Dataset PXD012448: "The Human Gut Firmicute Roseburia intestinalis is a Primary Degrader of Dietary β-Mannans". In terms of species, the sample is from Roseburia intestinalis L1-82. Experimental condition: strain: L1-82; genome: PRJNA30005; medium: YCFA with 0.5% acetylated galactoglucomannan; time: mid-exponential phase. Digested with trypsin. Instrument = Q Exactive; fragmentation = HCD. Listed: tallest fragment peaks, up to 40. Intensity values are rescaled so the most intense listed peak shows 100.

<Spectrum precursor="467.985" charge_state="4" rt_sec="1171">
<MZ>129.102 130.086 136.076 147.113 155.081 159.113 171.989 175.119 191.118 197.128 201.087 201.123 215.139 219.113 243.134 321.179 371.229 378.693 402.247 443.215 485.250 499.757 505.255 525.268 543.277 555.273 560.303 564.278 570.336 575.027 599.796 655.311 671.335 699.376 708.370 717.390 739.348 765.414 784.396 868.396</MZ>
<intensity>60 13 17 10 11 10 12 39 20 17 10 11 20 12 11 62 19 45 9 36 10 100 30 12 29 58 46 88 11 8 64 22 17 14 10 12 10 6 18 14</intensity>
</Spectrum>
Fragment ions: 175.119 y1; 485.250 y3; 321.179 y4^2; 378.693 y5^2; 443.215 y6^2; 499.757 y7^2; 564.278 y8^2; 599.796 y9^2; 371.229 b3; 543.277 b5; 671.335 b6; 739.348 y5-NH3; 868.396 y6-NH3; 555.273 y8-H2O^2; 655.311 y10-NH3^2; 525.268 b5-H2O; 201.087 int AE; 215.139 int IE-CO; 243.134 int IE; 136.076 immonium Y
Proposed sequence: KIEGDQAEIEDRFYR, confident, 99%
Modifications: none | Chemical formula: C81H125N23O28 | Calculated monoisotopic mass: 1867.9064 Da | Intensity explained: 67% | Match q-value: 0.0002 | Protein's organism: Roseburia intestinalis | Measured neutral mass: 1867.911 Da